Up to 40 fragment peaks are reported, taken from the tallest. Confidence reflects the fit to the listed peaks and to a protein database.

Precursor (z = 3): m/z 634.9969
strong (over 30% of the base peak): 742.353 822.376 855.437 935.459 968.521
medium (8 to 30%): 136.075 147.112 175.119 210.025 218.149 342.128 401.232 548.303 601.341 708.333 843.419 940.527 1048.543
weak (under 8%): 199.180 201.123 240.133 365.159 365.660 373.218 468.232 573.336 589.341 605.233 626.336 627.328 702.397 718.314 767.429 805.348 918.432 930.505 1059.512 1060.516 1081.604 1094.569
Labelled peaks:
147.112: y1 +K
218.149: y2 +A
548.303: y5 +SKD
708.333: y6 +C(+57.02)
822.376: y7 +N
935.459: y8 +I
468.232: y8++
1048.543: y9 +I
401.232: b3 +RIM
627.328: b5 +PE
742.353: b6 +D
855.437: b7 +I
968.521: b8 +I
1081.604: b9 +I
843.419: b14++
805.348: y7-NH3
918.432: y8-NH3
940.527: a8
342.128: internal-PED
Possible peptides:
1) RIMPEDIIINC(+57.02)SKDAK - 0.99
Mods: carbamidomethylation on C11 | Chemical formula: C80H139N23O26S2 | Theoretical neutral mass: 1901.9703 Da | Mass error: -0.8 ppm | Source protein: DNA topoisomerase 1 (Top1, Q04750) | Location: 378-393 | Species: Mus musculus | Precursor neutral mass: 1901.969 Da

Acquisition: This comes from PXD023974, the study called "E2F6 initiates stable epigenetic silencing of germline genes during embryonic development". The biological source of the sample is Mus musculus. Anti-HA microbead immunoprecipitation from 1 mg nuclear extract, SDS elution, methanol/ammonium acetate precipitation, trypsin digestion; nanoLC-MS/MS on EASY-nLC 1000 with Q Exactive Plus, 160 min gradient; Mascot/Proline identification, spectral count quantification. Sample conditions: strain: E14TG2a embryonic stem cells; material: nuclear extract; genotype: 3xHA-E2F6 expressing; treatment: anti-HA immunoprecipitation. Source instrument: Q Exactive Plus.